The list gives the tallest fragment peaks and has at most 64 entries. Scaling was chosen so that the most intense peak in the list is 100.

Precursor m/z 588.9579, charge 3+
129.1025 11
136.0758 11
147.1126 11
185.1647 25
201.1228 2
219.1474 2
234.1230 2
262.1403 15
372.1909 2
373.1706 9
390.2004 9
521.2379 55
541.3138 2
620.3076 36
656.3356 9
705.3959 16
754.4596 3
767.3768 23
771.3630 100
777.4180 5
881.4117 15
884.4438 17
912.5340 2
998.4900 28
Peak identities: 129.1025 = y1-18 | 147.1126 = y1 | 262.1403 = y2 | 372.1909 = y3-18 | 373.1706 = y3-17 | 390.2004 = y3 | 521.2379 = y4 | 541.3138 = b5 | 620.3076 = y5 | 656.3356 = b6 | 767.3768 = y6 | 771.3630 = b7 | 881.4117 = y7 | 884.4438 = b8 | 998.4900 = b9
Possible sequences: {"ERLAADDLNFVMQDK": 0.99}
Modifications: none; Elemental formula: C75H121N21O26S; Intensity explained: 83%; Bonds covered: 10 of 14; Species: Pseudomonas putida; Stretches of unproven order: E1-A5

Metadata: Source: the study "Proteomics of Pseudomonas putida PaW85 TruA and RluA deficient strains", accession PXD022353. organism=Pseudomonas putida KT2440. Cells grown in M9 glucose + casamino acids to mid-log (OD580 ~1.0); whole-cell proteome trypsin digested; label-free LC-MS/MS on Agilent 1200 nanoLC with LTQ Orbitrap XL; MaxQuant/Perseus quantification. Proteins were proteolysed with trypsin. Analysis was carried out on LTQ Orbitrap XL.